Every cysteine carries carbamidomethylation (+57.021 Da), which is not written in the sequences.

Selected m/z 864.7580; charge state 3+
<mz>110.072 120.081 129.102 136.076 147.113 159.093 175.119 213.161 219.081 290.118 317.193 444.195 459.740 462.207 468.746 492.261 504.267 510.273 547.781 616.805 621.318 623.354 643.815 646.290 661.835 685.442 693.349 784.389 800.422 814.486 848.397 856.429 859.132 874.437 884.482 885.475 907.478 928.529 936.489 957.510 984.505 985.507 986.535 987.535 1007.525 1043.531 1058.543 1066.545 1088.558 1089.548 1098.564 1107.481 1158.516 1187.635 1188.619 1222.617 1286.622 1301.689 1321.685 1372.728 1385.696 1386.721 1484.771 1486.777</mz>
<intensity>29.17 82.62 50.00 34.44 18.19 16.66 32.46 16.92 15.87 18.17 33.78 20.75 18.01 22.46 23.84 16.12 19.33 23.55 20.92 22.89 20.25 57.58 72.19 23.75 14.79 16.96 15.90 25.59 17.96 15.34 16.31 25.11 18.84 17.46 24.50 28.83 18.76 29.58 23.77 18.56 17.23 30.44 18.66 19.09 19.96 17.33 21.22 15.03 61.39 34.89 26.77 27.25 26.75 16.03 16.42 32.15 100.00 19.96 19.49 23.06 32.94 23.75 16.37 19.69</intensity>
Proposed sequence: M(ox)AAATPGFTGADIANVCNEAALIAAR
Estimated probability: 90%
PTMs: oxidation on M1
Molecular formula: C109H178N32O37S2
Monoisotopic mass: 2591.2472 Da
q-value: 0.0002
Neutral mass: 2591.252 Da
Peak annotations:
m/z 120.081: immonium F
m/z 175.119: y1
m/z 219.081: b2
m/z 290.118: b3
m/z 317.193: y3
m/z 444.195: b5-H2O
m/z 462.207: b5
m/z 685.442: y7
m/z 814.486: y8
m/z 856.429: y17-NH3++
m/z 928.529: y9
m/z 1088.558: y10
m/z 1107.481: b12
m/z 1187.635: y11
m/z 1301.689: y12
m/z 1372.728: y13
Likely also present: ASHTILPSEASSSAFSGNLLVVPM(ox)DGSHWVTIK [z=4] - y1 147.113, b5 510.273, b6 623.354, b9 936.489, b10 1007.525, y11 1286.622, y12 1385.696, y13 1484.771

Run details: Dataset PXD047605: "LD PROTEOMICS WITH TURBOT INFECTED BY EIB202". Sample species: Scophthalmus maximus. Conditions of this sample: material: liver lipid droplets; time: 48 hours post-injection; treatment: PBS injection (control). Digestion protease: trypsin. Measured on Q Exactive HF (HCD).